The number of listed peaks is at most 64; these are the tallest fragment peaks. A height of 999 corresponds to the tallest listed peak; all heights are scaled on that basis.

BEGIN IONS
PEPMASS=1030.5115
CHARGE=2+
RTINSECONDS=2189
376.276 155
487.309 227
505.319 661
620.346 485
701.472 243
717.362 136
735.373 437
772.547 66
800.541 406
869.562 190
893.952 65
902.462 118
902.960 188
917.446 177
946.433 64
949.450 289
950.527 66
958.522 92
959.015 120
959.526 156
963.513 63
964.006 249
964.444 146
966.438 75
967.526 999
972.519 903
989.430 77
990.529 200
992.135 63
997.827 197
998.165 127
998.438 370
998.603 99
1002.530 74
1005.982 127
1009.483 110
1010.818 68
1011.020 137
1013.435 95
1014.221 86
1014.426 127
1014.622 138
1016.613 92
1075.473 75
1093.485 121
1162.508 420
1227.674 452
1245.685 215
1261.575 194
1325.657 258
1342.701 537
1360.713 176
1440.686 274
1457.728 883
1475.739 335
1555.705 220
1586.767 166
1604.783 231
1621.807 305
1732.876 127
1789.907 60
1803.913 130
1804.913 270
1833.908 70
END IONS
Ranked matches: {"(tmt)-NK(tmt)VS(ph)ENDDDEK(tmt)": 0.99}
PTMs: a TMT 6/10/11-plex tag on the N-terminus, a TMT 6/10/11-plex tag on K2, phosphorylation on S4 and a TMT 6/10/11-plex tag on K11
Chemical formula: C74[13C]12H142N18[15N]3O34P
Calculated monoisotopic mass: 2059.0079 Da
Precursor error: +0.3 ppm
Explained intensity: 48%
Bonds covered: 8 of 10
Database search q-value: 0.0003
Protein: Translocon component PTEX150 (PF3D7_1436300, Q8ILA1)
Location: 957-967
Protein's organism: Plasmodium falciparum
Precursor neutral mass: 2059.008 Da
Peaks accounted for: y1 at 376.276 | y2-H2O at 487.309 | y2 at 505.319 | y3 at 620.346 | b2 at 701.472 | y4-H2O at 717.362 | y4 at 735.373 | a3 at 772.547 | b3 at 800.541 | b4-H3PO4 at 869.562 | y6-H2O at 946.433 | y6 at 964.444 | b5-H3PO4 at 998.603 | y7-H2O at 1075.473 | y7 at 1093.485 | y8-H3PO4 at 1162.508 | b7-H3PO4 at 1227.674 | y9-H3PO4 at 1261.575 | b7 at 1325.657 | b8-H3PO4 at 1342.701 | b8 at 1440.686 | b9-H3PO4 at 1457.728 | b9 at 1555.705 | b10-H3PO4 at 1586.767

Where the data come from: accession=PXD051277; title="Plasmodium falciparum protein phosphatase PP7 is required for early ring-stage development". Sample organism: Plasmodium falciparum 3D7. Experimental condition: strain: 3D7 DiCre PP7-HA:loxP; material: schizonts (saponin-lysed parasite pellet); medium: RPMI 1640 with Albumax II in human erythrocytes; extract: SMOAC phosphopeptide enrichment, basic reversed-phase fractionation; tmt channels: vehicle (DMSO) vs rapamycin-induced PP7 disruption, 5 each; fraction: fraction 4. Digestion enzyme: trypsin. Run on Orbitrap Eclipse, fragmented with CID.